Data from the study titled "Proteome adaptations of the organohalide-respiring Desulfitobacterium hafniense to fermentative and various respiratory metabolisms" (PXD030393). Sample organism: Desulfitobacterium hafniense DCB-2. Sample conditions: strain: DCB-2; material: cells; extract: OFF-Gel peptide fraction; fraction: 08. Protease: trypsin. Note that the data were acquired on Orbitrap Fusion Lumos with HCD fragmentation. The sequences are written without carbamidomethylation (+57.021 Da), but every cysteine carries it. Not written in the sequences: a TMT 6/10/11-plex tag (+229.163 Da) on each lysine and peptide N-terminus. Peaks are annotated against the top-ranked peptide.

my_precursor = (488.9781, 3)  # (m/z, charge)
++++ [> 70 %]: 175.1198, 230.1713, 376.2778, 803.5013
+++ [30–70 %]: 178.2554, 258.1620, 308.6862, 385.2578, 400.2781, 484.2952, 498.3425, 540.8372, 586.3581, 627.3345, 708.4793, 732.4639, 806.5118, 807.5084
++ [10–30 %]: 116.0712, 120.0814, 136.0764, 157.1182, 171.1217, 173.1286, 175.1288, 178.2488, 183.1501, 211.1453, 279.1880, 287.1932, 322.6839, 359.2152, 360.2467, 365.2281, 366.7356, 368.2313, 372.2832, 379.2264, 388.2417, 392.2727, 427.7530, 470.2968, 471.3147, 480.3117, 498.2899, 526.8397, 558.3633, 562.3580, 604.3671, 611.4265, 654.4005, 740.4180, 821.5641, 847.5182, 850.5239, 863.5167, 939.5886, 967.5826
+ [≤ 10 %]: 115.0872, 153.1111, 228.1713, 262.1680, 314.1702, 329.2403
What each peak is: y1 175.12 | tag ion 230.17 | b2^2 258.16 | b3-17^2 314.17 | b3^2 322.68 | b1 359.22 | y3-17 368.23 | b4^2 379.23 | y3 385.26 | b5^2 427.75 | b6^2 484.30 | b2-17 498.29 | y4 498.34 | b7^2 540.84 | y5 611.43 | b3-17 627.33 | y6 708.48 | b4-17 740.42 | y7 821.56 | a6 939.59 | b6 967.58
Potential peptides:
* ERELPLLPLR | near certain
Molecular formula: C64[13C]4H118N17[15N]O17 | Calculated mass: 1463.9027 Da | Precursor mass error: +6.7 ppm | Bond coverage: 8 of 9 | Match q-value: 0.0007 | Organism: Desulfitobacterium hafniense | Measured neutral mass: 1463.912 Da | Stretches of unproven order: P8-L9